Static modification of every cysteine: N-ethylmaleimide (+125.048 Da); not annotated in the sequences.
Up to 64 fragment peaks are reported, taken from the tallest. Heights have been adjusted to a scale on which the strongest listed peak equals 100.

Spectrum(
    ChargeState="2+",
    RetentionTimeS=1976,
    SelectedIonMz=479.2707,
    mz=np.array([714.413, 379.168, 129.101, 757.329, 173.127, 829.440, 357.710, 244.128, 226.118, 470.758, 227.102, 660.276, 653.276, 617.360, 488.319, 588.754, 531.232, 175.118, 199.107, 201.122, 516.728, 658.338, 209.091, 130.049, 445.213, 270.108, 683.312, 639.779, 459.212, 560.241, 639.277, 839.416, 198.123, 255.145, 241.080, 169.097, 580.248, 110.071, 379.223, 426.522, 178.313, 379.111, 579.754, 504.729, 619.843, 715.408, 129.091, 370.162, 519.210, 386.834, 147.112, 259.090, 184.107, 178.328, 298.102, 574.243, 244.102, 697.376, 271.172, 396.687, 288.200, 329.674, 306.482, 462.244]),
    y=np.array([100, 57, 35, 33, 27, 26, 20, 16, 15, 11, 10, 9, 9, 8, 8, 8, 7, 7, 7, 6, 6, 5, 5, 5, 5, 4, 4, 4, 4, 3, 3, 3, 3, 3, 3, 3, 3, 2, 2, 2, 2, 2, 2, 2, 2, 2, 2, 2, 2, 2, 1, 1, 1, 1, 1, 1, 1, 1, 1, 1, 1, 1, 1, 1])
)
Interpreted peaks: 175.118 is y1, 288.200 is y2, 488.319 is y4, 617.360 is y5, 714.413 is y6, 357.710 is y6++, 829.440 is y7, 244.128 is b2, 271.172 is y2-NH3, 226.118 is b2-H2O, 227.102 is b2-NH3, 470.758 is parent-NH3++, 173.127 is int. SL-CO, 201.122 is int. SL
Assignment: KDPESLLR
Confidence in the match: very strong
Other contenders: none close
Modified residues: none
Monoisotopic mass: 956.5291 Da
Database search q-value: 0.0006
Measured neutral mass: 956.527 Da
Residues the ladder does not order: S5-L6

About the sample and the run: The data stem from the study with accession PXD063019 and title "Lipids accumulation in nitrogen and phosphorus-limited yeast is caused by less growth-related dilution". Species listed for the study: Yarrowia lipolytica and Rhodotorula toruloides. Conditions of this sample: strain: IFO0880; material: cells; method: label-free data-dependent acquisition, Orbitrap Fusion Lumos. Digestion was done with trypsin. The peptide ions were fragmented by HCD.